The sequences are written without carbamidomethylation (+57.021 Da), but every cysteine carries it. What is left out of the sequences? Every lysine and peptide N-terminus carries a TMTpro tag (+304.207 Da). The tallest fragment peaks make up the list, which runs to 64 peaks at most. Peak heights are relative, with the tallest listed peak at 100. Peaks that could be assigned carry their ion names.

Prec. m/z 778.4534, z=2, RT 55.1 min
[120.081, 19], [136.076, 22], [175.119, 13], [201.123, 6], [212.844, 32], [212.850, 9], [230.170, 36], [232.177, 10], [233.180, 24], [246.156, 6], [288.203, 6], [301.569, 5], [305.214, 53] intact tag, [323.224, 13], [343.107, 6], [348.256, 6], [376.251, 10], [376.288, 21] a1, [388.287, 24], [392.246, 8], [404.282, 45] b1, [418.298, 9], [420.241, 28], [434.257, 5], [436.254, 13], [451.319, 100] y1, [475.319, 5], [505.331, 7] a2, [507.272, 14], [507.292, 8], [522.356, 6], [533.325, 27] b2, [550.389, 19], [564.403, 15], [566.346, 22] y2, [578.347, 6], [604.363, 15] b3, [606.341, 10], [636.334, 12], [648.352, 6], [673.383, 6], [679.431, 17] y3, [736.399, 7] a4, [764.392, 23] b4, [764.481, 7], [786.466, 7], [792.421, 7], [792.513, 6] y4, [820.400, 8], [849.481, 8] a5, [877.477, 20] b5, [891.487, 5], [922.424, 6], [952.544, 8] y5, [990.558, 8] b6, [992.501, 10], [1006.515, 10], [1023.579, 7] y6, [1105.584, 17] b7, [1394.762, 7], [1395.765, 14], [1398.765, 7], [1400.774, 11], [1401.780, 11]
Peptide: VEACLLDK
Confidence in the match: almost certain, 99%
Mods: only the fixed ones
Formula: C56[13C]14H120N12[15N]4O20S
Theoretical neutral mass: 1554.8937 Da
Share of listed intensity explained: 44%
Observed mass: 1554.892 Da

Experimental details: The sample comes from Rattus norvegicus. Conditions of this sample: material: whole brain. Protease for the digest: trypsin. How were the spectra acquired? On Orbitrap Fusion, using HCD.